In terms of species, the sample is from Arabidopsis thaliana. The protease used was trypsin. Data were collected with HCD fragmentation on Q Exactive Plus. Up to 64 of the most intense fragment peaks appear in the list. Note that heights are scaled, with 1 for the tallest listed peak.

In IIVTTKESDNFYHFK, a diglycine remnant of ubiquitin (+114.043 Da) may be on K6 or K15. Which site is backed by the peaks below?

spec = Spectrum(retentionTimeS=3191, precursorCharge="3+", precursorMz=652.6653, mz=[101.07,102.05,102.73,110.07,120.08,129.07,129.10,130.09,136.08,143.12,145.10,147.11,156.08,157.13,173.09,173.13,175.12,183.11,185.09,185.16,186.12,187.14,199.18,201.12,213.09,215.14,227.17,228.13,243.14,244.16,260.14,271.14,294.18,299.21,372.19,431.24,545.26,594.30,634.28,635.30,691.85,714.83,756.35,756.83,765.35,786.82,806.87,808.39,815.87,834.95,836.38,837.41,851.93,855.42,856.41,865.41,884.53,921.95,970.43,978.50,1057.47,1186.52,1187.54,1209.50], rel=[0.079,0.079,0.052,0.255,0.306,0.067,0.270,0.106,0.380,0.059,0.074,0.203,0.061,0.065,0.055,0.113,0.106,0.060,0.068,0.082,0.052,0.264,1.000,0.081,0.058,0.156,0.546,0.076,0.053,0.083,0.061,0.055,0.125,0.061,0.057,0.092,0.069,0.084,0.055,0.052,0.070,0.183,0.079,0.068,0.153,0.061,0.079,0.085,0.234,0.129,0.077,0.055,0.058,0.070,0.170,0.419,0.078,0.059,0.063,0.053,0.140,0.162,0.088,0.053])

The fragment evidence, y1 at 147.11, y8 at 1057.47 and y9 at 1186.52, agrees with K6 but not with K15. It is on K6, making the peptide IIVTTK[+114.0429]ESDNFYHFK.

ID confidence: almost certain
Peak labels:
102.05  imm. E
110.07  imm. H
120.08  imm. F
129.10  y1-H2O
130.09  y1-NH3
136.08  imm. Y
147.11  y1
173.13  internal-VT-CO
183.11  internal-VT-H2O
199.18  a2
201.12  internal-VT
227.17  b2
294.18  y2
372.19  internal-K[+114.0429]E
431.24  y3
594.30  y4
714.83  y10(2+)
756.35  y11-H2O(2+)
756.83  y11-NH3(2+)
765.35  y11(2+)
806.87  y12-H2O(2+)
815.87  y12(2+)
855.42  y6
856.41  y13-H2O(2+)
865.41  y13(2+)
921.95  y14(2+)
970.43  y7
978.50  precursor(2+)
1057.47  y8
1186.52  y9